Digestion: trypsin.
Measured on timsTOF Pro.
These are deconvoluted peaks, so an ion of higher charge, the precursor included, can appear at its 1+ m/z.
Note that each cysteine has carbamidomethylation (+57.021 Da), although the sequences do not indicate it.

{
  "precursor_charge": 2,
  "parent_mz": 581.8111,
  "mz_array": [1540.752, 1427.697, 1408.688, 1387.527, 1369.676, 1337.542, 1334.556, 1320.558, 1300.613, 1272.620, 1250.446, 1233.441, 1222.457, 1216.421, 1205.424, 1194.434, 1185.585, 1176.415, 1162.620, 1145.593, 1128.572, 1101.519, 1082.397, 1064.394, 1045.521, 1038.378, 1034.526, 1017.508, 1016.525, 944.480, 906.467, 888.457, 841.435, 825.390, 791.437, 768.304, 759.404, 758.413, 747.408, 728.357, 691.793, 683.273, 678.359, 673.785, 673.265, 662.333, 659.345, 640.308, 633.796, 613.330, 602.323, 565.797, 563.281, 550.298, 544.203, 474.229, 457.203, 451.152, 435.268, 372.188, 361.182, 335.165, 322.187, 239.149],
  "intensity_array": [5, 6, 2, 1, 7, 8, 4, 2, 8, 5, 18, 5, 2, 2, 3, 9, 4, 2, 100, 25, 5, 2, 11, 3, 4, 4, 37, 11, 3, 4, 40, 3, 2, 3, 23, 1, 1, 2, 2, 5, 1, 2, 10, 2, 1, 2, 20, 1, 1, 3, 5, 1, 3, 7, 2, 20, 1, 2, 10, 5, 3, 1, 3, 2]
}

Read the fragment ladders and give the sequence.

The 2+ precursor at m/z 581.8111 corresponds to a neutral mass of 1161.608 Da.

y series read C-terminus first; origin at water plus a proton (19.018):
y2 322.187: +303.169 = a gap that could be F + R
y3 435.268: +113.081 = L/I
y4 550.298: +115.030 = D
y5 678.359: +128.061 = Q
y6 791.437: +113.078 = L/I
y7 906.467: +115.030 = D
y8 1034.526: +128.059 = Q
Gap from the last y ion to MH+: 128.09 = K

b series from the N-terminal end, starting value H+ (1.007):
b 372.188: +371.181 = an unassigned stretch
b 613.330: +241.142 = a gap that could be L/I + Q
b 728.357: +115.027 = D
b 841.435: +113.078 = L/I
Remainder from the last b ion to MH+ minus water: 303.17 = a gap that could be F + R

The steps fix KQDLQDL[303.169], where a mass stands for residues that they leave open. L stands for leucine or isoleucine, which have the same mass.

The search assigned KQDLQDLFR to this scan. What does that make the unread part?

Gap 303.169 -> FR (303.170)
Peptide mass: 1161.614 Da (calculated).

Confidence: 99%
Peak assignments:
322.19: y(2)
435.27: y(3)
550.30: y(4)
678.36: y(5)
791.44: y(6)
906.47: y(7)
1034.53: y(8)
372.19: b(3)
613.33: b(5)
728.36: b(6)
841.44: b(7)
888.46: y(7)-H2O
1016.53: y(8)-H2O
1017.51: y(8)-NH3
239.15: b(2)-H2O
1162.62: precursor